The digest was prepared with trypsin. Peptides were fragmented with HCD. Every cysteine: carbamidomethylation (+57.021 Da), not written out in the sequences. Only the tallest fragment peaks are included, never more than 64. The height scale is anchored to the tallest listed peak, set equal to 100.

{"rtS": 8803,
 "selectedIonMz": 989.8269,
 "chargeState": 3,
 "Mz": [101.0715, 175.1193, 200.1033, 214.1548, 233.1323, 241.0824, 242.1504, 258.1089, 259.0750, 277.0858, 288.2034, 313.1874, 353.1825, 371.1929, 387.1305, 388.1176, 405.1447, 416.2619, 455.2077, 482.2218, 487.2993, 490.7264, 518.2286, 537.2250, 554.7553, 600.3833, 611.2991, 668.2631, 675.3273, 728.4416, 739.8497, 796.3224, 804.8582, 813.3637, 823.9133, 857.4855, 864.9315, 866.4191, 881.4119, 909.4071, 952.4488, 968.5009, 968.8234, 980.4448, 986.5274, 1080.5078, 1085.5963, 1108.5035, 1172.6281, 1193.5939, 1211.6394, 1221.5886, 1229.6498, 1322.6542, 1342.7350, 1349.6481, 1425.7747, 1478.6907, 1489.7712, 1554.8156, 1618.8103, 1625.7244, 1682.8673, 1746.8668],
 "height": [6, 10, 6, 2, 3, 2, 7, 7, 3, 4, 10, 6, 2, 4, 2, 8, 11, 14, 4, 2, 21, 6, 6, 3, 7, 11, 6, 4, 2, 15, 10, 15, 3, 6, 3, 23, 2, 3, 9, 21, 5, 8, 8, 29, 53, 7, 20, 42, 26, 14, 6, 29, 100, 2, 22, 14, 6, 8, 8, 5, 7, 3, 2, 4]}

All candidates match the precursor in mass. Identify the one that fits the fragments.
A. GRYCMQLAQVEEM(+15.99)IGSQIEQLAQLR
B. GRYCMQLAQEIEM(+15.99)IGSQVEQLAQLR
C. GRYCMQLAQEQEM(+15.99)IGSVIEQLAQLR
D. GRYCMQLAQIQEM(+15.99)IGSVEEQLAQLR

D, that is, GRYCMQLAQIQEM(+15.99)IGSVEEQLAQLR.

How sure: very high, 99%
Peak annotations:
y1: 175.12
y2: 288.20
y3: 416.26
y4: 487.30
y5: 600.38
y6: 728.44
y7: 857.49
y8: 986.53
y9: 1085.60
y10: 1172.63
y11: 1229.65
y12: 1342.74
y13: 1489.77
y14: 1618.81
y15: 1746.87
b4: 537.23
b5: 668.26
b6: 796.32
b7: 909.41
b7++: 455.21
b8: 980.44
b8++: 490.73
b9: 1108.50
b9++: 554.76
b10: 1221.59
b10++: 611.30
b11: 1349.65
b11++: 675.33
b12: 1478.69
b12++: 739.85
b13: 1625.72
b13++: 813.36
y11-H2O: 1211.64
y13-CH4SO: 1425.77
y14-CH4SO: 1554.82
y15-CH4SO: 1682.87
y15-H2O++: 864.93
b13-NH3++: 804.86
a7: 881.41
a8: 952.45
a9: 1080.51
a10: 1193.59
int. AQ: 200.10
int. QL-CO: 214.15
int. QL: 242.15
int. QE: 258.11
int. EM(+15.99)-H2O: 259.08
int. EM(+15.99): 277.09
int. QLA: 313.19
int. IQE-H2O: 353.18
int. IQE: 371.19
int. QEM(+15.99)-H2O: 387.13
int. QEM(+15.99): 405.14
int. IQEM(+15.99): 518.23
immonium Q: 101.07